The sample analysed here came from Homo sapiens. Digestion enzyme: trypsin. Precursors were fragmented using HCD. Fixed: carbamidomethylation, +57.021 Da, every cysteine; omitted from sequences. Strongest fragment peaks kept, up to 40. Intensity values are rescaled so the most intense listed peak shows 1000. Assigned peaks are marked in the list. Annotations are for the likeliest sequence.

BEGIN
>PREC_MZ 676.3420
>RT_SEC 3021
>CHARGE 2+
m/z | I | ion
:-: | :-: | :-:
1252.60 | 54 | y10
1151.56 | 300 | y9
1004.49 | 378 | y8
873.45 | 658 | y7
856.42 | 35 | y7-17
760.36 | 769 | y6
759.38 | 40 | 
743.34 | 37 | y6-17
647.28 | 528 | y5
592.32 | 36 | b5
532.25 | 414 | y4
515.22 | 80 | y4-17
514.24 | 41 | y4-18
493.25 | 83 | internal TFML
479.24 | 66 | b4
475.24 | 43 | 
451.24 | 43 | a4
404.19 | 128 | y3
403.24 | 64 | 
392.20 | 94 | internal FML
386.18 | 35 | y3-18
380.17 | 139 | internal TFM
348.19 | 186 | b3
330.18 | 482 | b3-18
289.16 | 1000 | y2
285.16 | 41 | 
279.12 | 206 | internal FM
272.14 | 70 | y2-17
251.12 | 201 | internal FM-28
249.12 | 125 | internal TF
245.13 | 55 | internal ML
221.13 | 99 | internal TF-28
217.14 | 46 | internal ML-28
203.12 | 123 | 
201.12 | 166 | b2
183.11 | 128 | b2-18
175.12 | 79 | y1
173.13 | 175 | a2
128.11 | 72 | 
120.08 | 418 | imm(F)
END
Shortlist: {"VTFMLLDQN(deam)NR": "99%"}
PTMs: deamidation on N9 | Formula: C58H94N16O19S | Calculated mass: 1350.6602 Da | Matched intensity: 95% | Source protein: TNF receptor-associated factor 1 (TRAF1, Q13077) | Location: 345-355 | Taxon: Homo sapiens | Residues whose order the peaks leave open: none